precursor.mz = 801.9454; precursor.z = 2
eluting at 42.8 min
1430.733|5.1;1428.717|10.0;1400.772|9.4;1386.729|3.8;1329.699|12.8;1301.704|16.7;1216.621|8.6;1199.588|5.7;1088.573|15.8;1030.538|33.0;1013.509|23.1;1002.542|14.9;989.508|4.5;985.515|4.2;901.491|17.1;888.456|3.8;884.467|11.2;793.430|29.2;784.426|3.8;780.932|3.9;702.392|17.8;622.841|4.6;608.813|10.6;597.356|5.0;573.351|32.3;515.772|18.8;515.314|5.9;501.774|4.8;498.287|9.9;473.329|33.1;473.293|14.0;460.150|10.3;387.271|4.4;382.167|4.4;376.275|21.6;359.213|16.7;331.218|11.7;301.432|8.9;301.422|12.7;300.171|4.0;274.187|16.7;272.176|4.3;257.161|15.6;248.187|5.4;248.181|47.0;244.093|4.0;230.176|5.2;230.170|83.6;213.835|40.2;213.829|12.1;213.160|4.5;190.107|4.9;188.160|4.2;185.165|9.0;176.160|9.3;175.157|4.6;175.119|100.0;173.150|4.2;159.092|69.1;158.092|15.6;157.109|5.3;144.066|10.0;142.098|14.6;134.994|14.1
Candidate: (+229.16)-ERVTGEEWLVR - very strong, 99%
Monoisotopic mass: 1601.8728 Da
Precursor mass error: +2.1 ppm
Intensity explained: 67%
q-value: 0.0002
Taxon: Mus musculus
Measured neutral mass: 1601.876 Da
Residues the ladder does not order: G5-E6
Peak assignments: 175.119 -> y1; 274.187 -> y2; 387.271 -> y3; 573.351 -> y4; 702.392 -> y5; 888.456 -> y7; 989.508 -> y8; 1088.573 -> y9; 622.841 -> y10^2; 359.213 -> b1; 515.314 -> b2; 901.491 -> b6; 1030.538 -> b7; 515.772 -> b7^2; 1216.621 -> b8; 608.813 -> b8^2; 1329.699 -> b9; 157.109 -> y1-H2O; 158.092 -> y1-NH3; 257.161 -> y2-NH3; 498.287 -> b2-NH3; 597.356 -> b3-NH3; 884.467 -> b6-NH3; 1013.509 -> b7-NH3; 1199.588 -> b8-NH3; 331.218 -> a1; 1002.542 -> a7; 1301.704 -> a9; 793.430 -> p-NH3^2; 185.165 -> LV-CO internal; 213.160 -> LV internal; 272.176 -> WL-CO internal; 300.171 -> WL internal; 159.092 -> immonium W; 230.170 -> cleaved tag

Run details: Derived from Mus musculus. The sample: run type: fraction series; material: hippocampus; time: 12 months of age; extract: RIPA-insoluble fraction (8 M urea, 2% SDS); tmt mix: wild type and N40K transgenic; fraction: 33. Cleaved with trypsin. Run on Q Exactive HF, fragmented with HCD.